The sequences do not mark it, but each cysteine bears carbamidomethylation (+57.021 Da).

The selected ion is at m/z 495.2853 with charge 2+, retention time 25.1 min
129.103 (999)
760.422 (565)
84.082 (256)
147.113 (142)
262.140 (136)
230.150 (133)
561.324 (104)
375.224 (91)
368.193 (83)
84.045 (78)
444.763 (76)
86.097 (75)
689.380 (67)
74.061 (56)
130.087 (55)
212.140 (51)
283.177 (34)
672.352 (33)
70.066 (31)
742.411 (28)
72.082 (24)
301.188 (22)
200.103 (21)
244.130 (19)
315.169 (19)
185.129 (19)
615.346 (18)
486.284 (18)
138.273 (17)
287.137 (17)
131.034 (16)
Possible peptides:
  TKAQSVIDK [99%]
PTMs: none; Molecular formula: C42H76N12O15; Error: +0.7 ppm; Explained intensity: 95%; Neutral mass: 988.556 Da
Annotation: 72.082 (imm(V)) | 74.061 (a1) | 84.045 (imm(Q-NH3)) | 84.082 (imm(K-NH3)) | 86.097 (imm(L/I)) | 129.103 (y1-H2O) | 130.087 (y1-NH3) | 147.113 (y1) | 200.103 (AQ internal) | 212.140 (b2-H2O) | 230.150 (b2) | 244.130 (y2-H2O) | 262.140 (y2) | 283.177 (b3-H2O) | 287.137 (AQS internal) | 301.188 (b3) | 315.169 (QSV internal) | 375.224 (y3) | 444.763 (y8++) | 486.284 (precursor-H2O++) | 561.324 (y5) | 615.346 (b6) | 672.352 (y6-NH3) | 689.380 (y6) | 742.411 (y7-H2O) | 760.422 (y7)

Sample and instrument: The protein sample was treated with trypsin for digestion. Acquired on Q Exactive Plus.